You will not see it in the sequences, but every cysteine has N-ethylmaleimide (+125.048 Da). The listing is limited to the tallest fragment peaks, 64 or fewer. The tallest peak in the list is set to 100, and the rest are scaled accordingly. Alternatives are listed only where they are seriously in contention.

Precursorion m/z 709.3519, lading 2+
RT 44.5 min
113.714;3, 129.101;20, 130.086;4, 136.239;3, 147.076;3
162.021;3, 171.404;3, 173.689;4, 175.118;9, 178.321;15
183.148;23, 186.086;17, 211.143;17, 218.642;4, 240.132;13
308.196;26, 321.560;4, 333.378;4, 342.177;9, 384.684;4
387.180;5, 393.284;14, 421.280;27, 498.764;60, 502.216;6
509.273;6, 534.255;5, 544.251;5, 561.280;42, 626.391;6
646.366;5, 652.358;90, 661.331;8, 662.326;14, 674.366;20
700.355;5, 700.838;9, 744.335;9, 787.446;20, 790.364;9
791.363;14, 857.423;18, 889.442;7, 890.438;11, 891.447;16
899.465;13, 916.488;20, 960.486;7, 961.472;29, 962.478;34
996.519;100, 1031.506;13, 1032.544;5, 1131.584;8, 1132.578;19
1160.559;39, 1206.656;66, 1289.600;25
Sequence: KEEDEILPASMR (prob. 0.99)
Elemental formula: C59H100N16O22S
Precursor error: -1.9 ppm
Share of listed intensity explained: 26%
Bond coverage: 8 of 11
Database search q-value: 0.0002
Protein match: Uncharacterized protein (FGENESH: predicted gene_13.23, A0A0K3CNS3)
Precursor neutral mass: 1416.689 Da
Residues the ladder does not order: P8-M11
Explained peaks: y1 at 175.118; b2-H2O at 240.132; b4 at 502.216; y5-NH3 at 544.251; y5 at 561.280; y6 at 674.366; precursor-NH3 2+ at 700.838; b6 at 744.335; y7 at 787.446; b7 at 857.423; y8-NH3 at 899.465; y8 at 916.488; y9 at 1031.506; y10 at 1160.559; y11 at 1289.600

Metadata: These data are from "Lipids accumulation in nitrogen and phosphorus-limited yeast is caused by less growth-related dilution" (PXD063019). The study covers Yarrowia lipolytica and Rhodotorula toruloides. Conditions of this sample: strain: IFO0880; material: cells; method: label-free data-dependent acquisition, Orbitrap Fusion Lumos. Cleaved with trypsin. The fragments were produced by HCD.